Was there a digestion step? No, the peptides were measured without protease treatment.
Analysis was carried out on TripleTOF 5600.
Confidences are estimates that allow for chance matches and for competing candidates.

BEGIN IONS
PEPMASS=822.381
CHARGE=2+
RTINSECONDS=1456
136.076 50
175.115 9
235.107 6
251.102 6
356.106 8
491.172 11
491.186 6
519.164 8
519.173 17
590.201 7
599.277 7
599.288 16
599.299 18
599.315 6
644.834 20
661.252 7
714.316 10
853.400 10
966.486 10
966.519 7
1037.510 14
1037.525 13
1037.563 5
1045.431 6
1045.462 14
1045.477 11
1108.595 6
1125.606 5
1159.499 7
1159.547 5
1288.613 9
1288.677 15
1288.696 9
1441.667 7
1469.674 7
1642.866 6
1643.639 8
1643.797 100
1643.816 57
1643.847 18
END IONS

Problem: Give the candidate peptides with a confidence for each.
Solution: [Gln->pyro-Glu]-QEDYAAIRDNYFR, 0.99

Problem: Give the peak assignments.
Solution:
* 136.076 = Y immonium
* 175.115 = y1
* 235.107 = internal YA
* 356.106 = b3
* 491.172 = a4
* 519.173 = b4
* 590.201 = b5
* 599.299 = y4
* 644.834 = y10(2+)
* 661.252 = b6
* 714.316 = y5
* 853.400 = y6-17
* 966.486 = y7-17
* 1037.510 = y8-17
* 1045.462 = b9
* 1108.595 = y9-17
* 1125.606 = y9
* 1159.499 = b10
* 1288.613 = y10
* 1469.674 = b12